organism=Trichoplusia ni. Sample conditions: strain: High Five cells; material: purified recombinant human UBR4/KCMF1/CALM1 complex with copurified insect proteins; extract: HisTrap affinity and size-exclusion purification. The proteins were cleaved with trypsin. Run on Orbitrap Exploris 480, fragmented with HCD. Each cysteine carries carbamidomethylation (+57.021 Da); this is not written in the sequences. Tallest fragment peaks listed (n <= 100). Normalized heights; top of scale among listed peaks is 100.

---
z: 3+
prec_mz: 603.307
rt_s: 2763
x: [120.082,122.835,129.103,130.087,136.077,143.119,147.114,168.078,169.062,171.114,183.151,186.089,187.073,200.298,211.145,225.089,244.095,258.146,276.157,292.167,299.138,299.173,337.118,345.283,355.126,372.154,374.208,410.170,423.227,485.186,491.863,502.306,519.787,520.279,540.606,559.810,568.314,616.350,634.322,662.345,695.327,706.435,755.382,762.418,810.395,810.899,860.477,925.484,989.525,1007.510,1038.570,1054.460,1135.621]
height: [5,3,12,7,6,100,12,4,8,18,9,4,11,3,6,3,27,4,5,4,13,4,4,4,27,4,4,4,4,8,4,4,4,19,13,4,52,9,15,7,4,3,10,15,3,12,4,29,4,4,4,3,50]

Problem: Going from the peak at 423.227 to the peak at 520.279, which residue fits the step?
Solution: The interval measures 97.052 and matches proline (P), residue mass 97.053.

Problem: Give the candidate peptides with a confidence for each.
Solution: GIQGEGMPLYKNPFEK
How sure: almost certain
Close rivals: none

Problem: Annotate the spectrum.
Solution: [(120.08, "immonium F"), (129.10, "y1-H2O"), (130.09, "y1-NH3"), (136.08, "immonium Y"), (143.12, "a2"), (147.11, "y1"), (169.06, "internal GE-H2O"), (171.11, "b2"), (183.15, "internal PL-CO"), (186.09, "internal QG"), (187.07, "internal GE"), (211.15, "internal PL"), (244.10, "internal GEG"), (258.15, "y2-H2O"), (276.16, "y2"), (292.17, "internal YK"), (299.17, "b3"), (372.15, "internal QGEG"), (374.21, "internal PLY"), (423.23, "y3"), (502.31, "internal PLYK"), (519.79, "y8++"), (520.28, "y4"), (568.31, "y9++"), (616.35, "internal PLYKN"), (634.32, "y5"), (662.35, "y11++"), (755.38, "y13++"), (762.42, "y6"), (810.40, "y14-H2O++"), (810.90, "y14-NH3++"), (925.48, "y7"), (1038.57, "y8"), (1135.62, "y9")]